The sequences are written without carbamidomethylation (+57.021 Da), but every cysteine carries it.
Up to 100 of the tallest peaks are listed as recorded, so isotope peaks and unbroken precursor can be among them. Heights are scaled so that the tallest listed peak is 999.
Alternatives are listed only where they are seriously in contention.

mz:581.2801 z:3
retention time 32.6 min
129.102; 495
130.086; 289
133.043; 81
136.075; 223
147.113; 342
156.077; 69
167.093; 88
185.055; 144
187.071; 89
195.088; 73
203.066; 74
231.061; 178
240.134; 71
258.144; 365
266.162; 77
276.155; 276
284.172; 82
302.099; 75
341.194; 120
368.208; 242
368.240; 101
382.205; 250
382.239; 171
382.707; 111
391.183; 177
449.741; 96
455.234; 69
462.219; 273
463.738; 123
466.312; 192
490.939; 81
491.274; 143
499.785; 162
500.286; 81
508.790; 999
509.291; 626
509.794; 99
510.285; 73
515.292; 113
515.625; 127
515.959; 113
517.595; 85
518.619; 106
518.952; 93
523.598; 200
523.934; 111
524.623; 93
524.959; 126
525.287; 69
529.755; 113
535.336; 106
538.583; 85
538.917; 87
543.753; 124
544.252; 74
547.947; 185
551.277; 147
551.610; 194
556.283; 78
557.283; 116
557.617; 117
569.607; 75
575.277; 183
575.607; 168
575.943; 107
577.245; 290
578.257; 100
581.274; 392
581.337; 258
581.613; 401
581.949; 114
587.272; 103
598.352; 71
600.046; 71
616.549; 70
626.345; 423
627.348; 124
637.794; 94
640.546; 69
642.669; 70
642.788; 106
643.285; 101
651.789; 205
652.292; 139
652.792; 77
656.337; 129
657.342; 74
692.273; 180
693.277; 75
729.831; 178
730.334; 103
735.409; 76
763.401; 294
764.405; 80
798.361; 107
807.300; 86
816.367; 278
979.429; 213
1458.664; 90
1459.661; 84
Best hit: RLPVCHYCSEVGHK
Assignment confidence: 99%
Chemical formula: C74H116N24O21S2
Error: -0.2 ppm
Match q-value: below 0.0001
Source protein: Cleavage and polyadenylation specificity factor subunit 4 (LOC113497864, A0A7E5VYL7)
Organism: Trichoplusia ni
Order taken from the database: R1-V4
What each peak is:
y1	147.113
y2	284.172
y3	341.194
y6	656.337
y7	816.367
y8	979.429
b4	466.312
b5	626.345
b6	763.401
b6++	382.205
b7++	463.738
b8++	543.753
b9++	587.272
b10++	651.789
b12	1458.664
b12++	729.831
b13++	798.361
y1-H2O	129.102
y1-NH3	130.086
y2-H2O	266.162
b9-H2O++	578.257
b10-H2O++	642.788
a5	598.352
a6	735.409
precursor-H2O+++	575.277
immonium C(cam)	133.043
immonium Y	136.075
b6++ 13C	382.707
b8++ 13C	544.252
precursor-H2O+++ 13C	575.607
precursor-H2O+++ 13C2	575.943
b5 13C	627.348
b10-H2O++ 13C	643.285
b10++ 13C	652.292
b10++ 13C2	652.792
y6 13C	657.342
b12++ 13C	730.334
b6 13C	764.405
b12 13C	1459.661

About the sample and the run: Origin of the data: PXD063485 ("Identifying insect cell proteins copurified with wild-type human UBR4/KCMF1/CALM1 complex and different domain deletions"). Derived from Trichoplusia ni. Protease for the digest: trypsin. Spectra were recorded on Orbitrap Exploris 480 using HCD fragmentation.